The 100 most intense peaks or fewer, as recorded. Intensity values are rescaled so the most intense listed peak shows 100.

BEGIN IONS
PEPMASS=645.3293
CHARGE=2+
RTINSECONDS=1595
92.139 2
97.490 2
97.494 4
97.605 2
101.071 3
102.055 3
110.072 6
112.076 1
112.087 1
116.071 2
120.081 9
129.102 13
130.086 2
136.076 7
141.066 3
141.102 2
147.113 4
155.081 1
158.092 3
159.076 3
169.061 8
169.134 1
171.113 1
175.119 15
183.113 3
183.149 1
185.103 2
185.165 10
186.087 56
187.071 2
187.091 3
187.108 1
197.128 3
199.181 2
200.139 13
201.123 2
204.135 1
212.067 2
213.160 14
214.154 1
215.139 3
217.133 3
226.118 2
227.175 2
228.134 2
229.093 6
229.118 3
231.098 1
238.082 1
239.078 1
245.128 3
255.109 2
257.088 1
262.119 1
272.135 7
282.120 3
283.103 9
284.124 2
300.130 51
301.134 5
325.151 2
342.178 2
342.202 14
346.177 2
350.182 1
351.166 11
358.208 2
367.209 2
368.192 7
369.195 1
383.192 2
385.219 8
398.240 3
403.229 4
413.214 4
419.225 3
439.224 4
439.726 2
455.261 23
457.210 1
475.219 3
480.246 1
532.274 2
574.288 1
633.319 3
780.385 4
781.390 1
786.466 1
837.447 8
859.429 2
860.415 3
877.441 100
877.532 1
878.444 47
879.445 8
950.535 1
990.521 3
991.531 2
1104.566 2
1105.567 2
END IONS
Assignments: y1 (175.119) | y3 (403.229) | y4 (532.274) | y5 (633.319) | y6 (780.385) | y7 (877.441) | y7 2+ (439.224) | y8 (990.521) | y9 (1104.566) | b2 (186.087) | b3 (300.130) | b4 (413.214) | y3-H2O (385.219) | y7-H2O (859.429) | y7-NH3 (860.415) | b2-NH3 (169.061) | b3-H2O (282.120) | b3-NH3 (283.103) | a2 (158.092) | a3 (272.135) | internal NI-CO (200.139) | internal EV-CO (201.123) | internal PF-CO (217.133) | internal NI (228.134) | internal NN (229.093) | internal EV (229.118) | internal TE (231.098) | internal PF (245.128) | internal NNI (342.178) | internal PFT (346.177) | internal PFTE (475.219) | internal PFTEV (574.288) | immonium E (102.055) | immonium R-NH3 (112.087) | immonium F (120.081) | b2 isotope (187.091) | b3 isotope (301.134) | y7 2+ isotope (439.726) | y6 isotope (781.390) | y7 isotope (878.444) | y7 2nd isotope (879.445) | y8 isotope (991.531) | y9 isotope (1105.567)
Putative peptide: ANNIPFTEVER - 0.99
Mods: none
Elemental formula: C56H88N16O19
Mass error: +2.2 ppm
Share of listed intensity explained: 68%
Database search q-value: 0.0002
Protein match: Aspartate carbamoyltransferase (pyrB, A0AAQ2UB41)
Organism: Roseburia intestinalis
Order not fixed by the main ion series: A1-N2, V9-E10

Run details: Sampled organism(s): Roseburia intestinalis L1-82. Recorded for this sample: strain: L1-82; genome: PRJNA30005; medium: YCFA with 0.5% acetylated galactoglucomannan; time: mid-exponential phase. Protease for the digest: trypsin. Instrument: Q Exactive; fragmentation: HCD.